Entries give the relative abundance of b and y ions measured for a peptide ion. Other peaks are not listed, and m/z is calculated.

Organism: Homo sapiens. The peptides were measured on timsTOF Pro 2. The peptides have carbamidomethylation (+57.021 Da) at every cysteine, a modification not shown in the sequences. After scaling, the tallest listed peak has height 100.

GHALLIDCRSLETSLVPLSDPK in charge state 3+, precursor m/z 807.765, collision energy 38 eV
195.09;51 = b2
244.17;64 = y2
266.12;6 = b3
328.68;61 = y6^2+
379.21;56 = b4
446.22;61 = y4
492.29;48 = b5
559.31;44 = y5
605.38;74 = b6
618.83;60 = b11^2+
656.36;47 = y6
683.35;45 = b12^2+
720.40;39 = b7
733.87;70 = b13^2+
755.43;39 = y7
777.39;52 = b14^2+
833.93;50 = b15^2+
851.45;63 = y15^2+
880.43;32 = b8
883.47;56 = b16^2+
908.96;47 = y16^2+
955.55;47 = y9
965.50;75 = y17^2+
1022.04;68 = y18^2+
1056.59;48 = y10
1078.59;100 = y19^2+
1089.56;30 = b20^2+
1114.10;61 = y20^2+
1365.69;15 = b12
1385.75;25 = y13

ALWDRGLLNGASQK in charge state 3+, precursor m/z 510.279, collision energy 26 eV
302.66;2 = y6^2+
359.20;16 = y7^2+
433.24;18 = y4
463.27;30 = b8^2+
490.26;26 = y5
522.30;32 = y10^2+
579.81;36 = y11^2+
604.30;18 = y6
672.85;100 = y12^2+
691.86;19 = b13^2+
699.36;10 = b6
717.39;23 = y7
729.40;23 = y13^2+
812.44;15 = b7
830.47;6 = y8
925.53;20 = b8

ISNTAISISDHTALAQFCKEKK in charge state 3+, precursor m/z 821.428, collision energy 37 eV
416.21;40 = b4
484.26;40 = y7^2+
487.25;56 = b5
532.35;44 = y4
600.34;26 = b6
730.89;34 = y12^2+
831.92;4 = y14^2+
887.48;7 = b9
888.46;28 = y15^2+
931.98;40 = y16^2+
967.50;21 = y7
988.52;100 = y17^2+
1002.51;10 = b10
1024.04;47 = y18^2+
1038.54;16 = y8
1074.56;37 = y19^2+
1094.54;36 = b20^2+
1131.58;54 = y20^2+
1139.57;18 = b11
1158.59;31 = b21^2+
1175.10;29 = y21^2+
1222.66;49 = y10
1460.77;15 = y12

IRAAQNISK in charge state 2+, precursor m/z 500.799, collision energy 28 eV
234.14;58 = y2
461.27;38 = y4
540.33;45 = b5
654.37;100 = b6
660.37;65 = y6
731.40;28 = y7
767.45;52 = b7
854.48;26 = b8

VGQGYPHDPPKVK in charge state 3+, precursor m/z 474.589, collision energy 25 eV
284.69;81 = y5^2+
285.16;45 = b3
374.28;35 = y3
410.74;61 = y7^2+
459.26;57 = y8^2+
471.33;53 = y4
505.24;42 = b5
540.80;66 = y9^2+
568.38;100 = y5
569.31;66 = y10^2+
588.79;50 = b11^2+
633.34;51 = y11^2+
638.33;48 = b12^2+
661.85;52 = y12^2+
683.41;43 = y6
917.52;32 = y8

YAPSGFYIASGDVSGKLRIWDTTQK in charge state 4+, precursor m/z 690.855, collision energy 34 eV
275.17;42 = y2
476.21;34 = b5
477.27;45 = y4
524.28;75 = y8^2+
592.29;40 = y5
623.28;35 = b6
673.38;38 = y11^2+
716.90;97 = y12^2+
766.43;33 = y13^2+
778.37;31 = y6
786.35;73 = b7
823.95;30 = y14^2+
852.46;68 = y15^2+
895.97;63 = y16^2+
899.43;29 = b8
931.49;100 = y17^2+
988.03;40 = y18^2+
1069.57;23 = y19^2+
1143.10;51 = y20^2+
1160.64;28 = y9
1171.61;28 = y21^2+
1215.13;34 = y22^2+
1345.76;20 = y11

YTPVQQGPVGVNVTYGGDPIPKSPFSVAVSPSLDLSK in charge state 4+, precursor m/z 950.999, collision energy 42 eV
234.14;71 = y2
347.23;45 = y3
423.73;64 = y8^2+
461.24;75 = b4
508.78;81 = y10^2+
558.32;39 = y11^2+
575.34;42 = y5
589.30;56 = b5
662.37;37 = y6
675.37;6 = y13^2+
717.36;65 = b6
723.90;51 = y14^2+
759.42;74 = y7
774.38;16 = b7
846.46;81 = y8
871.43;38 = b8
879.99;75 = y17^2+
945.53;92 = y9
970.50;49 = b9
985.05;100 = y19^2+
1016.56;58 = y10
1027.52;74 = b10
1042.57;38 = y20^2+
1099.59;57 = y22^2+
1115.63;27 = y11
1126.59;49 = b11
1178.10;77 = b23^2+
1181.12;58 = y23^2+
1202.66;67 = y12
1231.64;38 = y24^2+
1240.63;17 = b12
1300.16;21 = b25^2+
1339.70;45 = b13
1343.68;61 = b26^2+
1428.73;45 = b28^2+
1440.75;36 = b14

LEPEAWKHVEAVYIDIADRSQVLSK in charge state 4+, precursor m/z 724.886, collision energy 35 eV
234.14;42 = y2
243.13;62 = b2
347.23;43 = y3
496.25;48 = b8^2+
540.27;29 = b5
558.82;65 = y10^2+
574.36;5 = y5
672.88;33 = y12^2+
726.35;42 = b6
754.41;45 = y13^2+
803.94;64 = y14^2+
839.46;99 = y15^2+
854.44;67 = b7
890.95;67 = b15^2+
903.98;37 = y16^2+
953.52;71 = y17^2+
1022.05;100 = y18^2+
1214.65;42 = y21^2+
1226.12;14 = b21^2+
1231.66;16 = y11
1344.75;15 = y12
1606.88;30 = y14

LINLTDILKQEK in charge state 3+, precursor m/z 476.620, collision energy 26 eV
227.18;36 = b2
276.16;29 = y2
323.20;44 = y5^2+
341.22;61 = b3
379.74;68 = y6^2+
404.21;40 = y3
437.26;42 = y7^2+
454.30;34 = b4
487.78;41 = y8^2+
532.31;35 = y4
544.32;50 = y9^2+
601.34;100 = y10^2+
641.37;72 = b11^2+
645.39;34 = y5
657.89;59 = y11^2+
758.48;58 = y6
783.46;39 = b7
873.50;74 = y7
974.55;43 = y8
1087.64;23 = y9
1201.68;4 = y10

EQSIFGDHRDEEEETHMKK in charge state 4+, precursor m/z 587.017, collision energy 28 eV
275.21;75 = y2
406.25;74 = y3
543.31;57 = y4
773.40;34 = y6
784.86;100 = y12^2+
786.83;58 = b13^2+
851.35;56 = b14^2+
870.88;65 = y14^2+
944.42;67 = y15^2+
1160.53;37 = y9
1275.55;36 = y10

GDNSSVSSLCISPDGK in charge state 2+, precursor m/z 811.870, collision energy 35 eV
287.10;83 = b3
374.13;94 = b4
416.21;66 = y4
461.16;31 = b5
503.25;100 = y5
560.23;84 = b6
616.33;73 = y6
647.26;63 = b7
776.36;36 = y7
847.38;36 = b9
889.44;39 = y8
976.48;7 = y9
1007.41;46 = b10
1063.51;100 = y10
1120.49;55 = b11
1162.58;65 = y11
1476.63;45 = b15

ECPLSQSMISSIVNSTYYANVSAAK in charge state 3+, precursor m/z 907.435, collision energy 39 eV
289.19;76 = y3
290.08;67 = b2
376.22;58 = y4
475.29;64 = y5
500.22;53 = b4
544.27;46 = y10^2+
587.25;46 = b5
589.33;97 = y6
644.81;49 = y12^2+
660.37;58 = y7
694.35;64 = y13^2+
715.31;49 = b6
794.40;87 = y15^2+
802.34;17 = b7
823.43;49 = y8
837.92;40 = y16^2+
894.46;100 = y17^2+
933.38;43 = b8
986.49;52 = y9
1046.46;51 = b9
1067.53;66 = y20^2+
1087.54;16 = y10
1133.50;33 = b10
1174.57;42 = y11
1216.11;52 = y23^2+
1220.53;27 = b11
1288.62;37 = y12
1387.69;14 = y13
1432.68;48 = b13
1546.72;50 = b14

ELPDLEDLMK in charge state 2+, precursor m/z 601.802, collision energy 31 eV
243.13;100 = b2
391.24;87 = y3
455.21;68 = b4
506.26;77 = y4
635.31;48 = y5
748.39;88 = y6
863.42;85 = y7
925.45;37 = b8
960.47;92 = y8